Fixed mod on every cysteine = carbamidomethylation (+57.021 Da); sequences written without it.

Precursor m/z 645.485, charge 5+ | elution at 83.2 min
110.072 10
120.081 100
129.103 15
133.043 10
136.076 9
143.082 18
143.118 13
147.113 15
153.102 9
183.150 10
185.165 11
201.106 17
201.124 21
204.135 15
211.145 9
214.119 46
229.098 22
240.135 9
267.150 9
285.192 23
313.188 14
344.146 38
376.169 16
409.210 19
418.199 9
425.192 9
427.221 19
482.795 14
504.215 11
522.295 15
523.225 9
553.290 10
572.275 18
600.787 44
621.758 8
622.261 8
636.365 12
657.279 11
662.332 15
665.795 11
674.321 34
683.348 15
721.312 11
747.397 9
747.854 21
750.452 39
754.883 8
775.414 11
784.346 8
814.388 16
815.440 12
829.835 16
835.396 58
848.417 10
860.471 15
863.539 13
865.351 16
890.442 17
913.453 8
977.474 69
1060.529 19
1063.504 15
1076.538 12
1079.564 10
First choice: TWHPEHFFCAQCGAFFGPEGFHEKDGK (prob. 90%)
Calculated mass: 3222.3865 Da; Cleavages seen: 11 of 26; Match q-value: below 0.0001; Source protein: Paxillin (Pxn, Q8VI36); Location: 435-461; Organism: Mus musculus; Measured neutral mass: 3222.389 Da; Order not fixed by the main ion series: T1-H3, P4-C9, C12-G13, P18-D25
Fragment ions:
- Imm-H, 110.072
- Imm-F, 120.081
- y1-H2O, 129.103
- Imm-C(cam), 133.043
- y1, 147.113
- y2, 204.135
- b3, 425.192
- y10 2+, 572.275
- y11 2+, 600.787
- b9 2+, 621.758
- b9 2+ isotope, 622.261
- b10 2+, 657.279
- y12 2+, 674.321
- b11 2+, 721.312
- y13 2+, 747.854
- b13 2+, 829.835
- b14 2+, 865.351
Looks chimeric with: AAAVSDIQDLMR [z=2] - b2 143.082, b3 214.119, b4 313.188, y5 662.332, y6 775.414, y7 890.442, y8 977.474, y9 1076.538

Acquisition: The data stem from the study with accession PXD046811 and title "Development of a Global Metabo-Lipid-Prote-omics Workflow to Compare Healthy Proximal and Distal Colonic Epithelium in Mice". The sample was obtained from Mus musculus. Conditions of this sample: genotype: wild type; health: healthy. The peptides come from proteins digested with trypsin. Spectra from Q Exactive HF-X, fragmentation method HCD.